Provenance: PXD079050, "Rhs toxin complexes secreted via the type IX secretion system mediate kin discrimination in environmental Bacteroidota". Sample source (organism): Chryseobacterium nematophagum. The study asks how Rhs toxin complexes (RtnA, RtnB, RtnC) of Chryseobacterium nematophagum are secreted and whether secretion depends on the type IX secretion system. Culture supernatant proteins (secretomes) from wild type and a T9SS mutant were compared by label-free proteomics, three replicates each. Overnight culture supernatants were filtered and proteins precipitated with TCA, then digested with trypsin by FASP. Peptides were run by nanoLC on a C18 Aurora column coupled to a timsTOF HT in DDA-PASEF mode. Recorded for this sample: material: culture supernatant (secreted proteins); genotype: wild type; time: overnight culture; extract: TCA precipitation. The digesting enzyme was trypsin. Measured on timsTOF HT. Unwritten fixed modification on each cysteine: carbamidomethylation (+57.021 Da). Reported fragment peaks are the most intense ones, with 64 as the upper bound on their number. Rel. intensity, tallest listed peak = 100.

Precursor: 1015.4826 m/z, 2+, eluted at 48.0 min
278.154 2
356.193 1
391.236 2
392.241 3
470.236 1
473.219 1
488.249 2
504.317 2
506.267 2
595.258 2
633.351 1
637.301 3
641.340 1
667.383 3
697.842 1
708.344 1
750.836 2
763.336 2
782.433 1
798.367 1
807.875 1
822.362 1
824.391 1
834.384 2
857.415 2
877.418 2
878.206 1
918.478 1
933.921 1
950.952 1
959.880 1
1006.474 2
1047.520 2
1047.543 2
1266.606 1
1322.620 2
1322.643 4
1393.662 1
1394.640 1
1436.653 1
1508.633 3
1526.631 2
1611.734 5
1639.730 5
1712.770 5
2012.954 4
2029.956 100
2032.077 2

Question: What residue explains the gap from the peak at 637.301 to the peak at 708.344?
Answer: The spacing of 71.043 matches alanine (A), whose residue mass is 71.037.

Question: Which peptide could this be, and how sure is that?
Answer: LGFTSMAGSMEHNYLIMK
Posterior probability: 99%

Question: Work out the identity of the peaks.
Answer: {"y2": 278.154, "y3": 391.236, "b5-H2O": 488.249, "y4": 504.317, "b5": 506.267, "b6": 637.301, "y5": 667.383, "b7": 708.344, "b9-H2O": 834.384, "y7": 918.478, "b17-NH3++": 933.921, "p-H2O++": 1006.474, "y8": 1047.520, "y11": 1322.620, "y12": 1393.662, "b14-H2O": 1508.633, "b14": 1526.631, "y14": 1611.734, "b15": 1639.730, "y15": 1712.770, "p": 2029.956}

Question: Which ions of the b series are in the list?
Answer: b5, b6, b7, b14 and b15.

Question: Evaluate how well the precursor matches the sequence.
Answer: Referenced to the computed m/z of 1015.4808, the error is +1.7 ppm.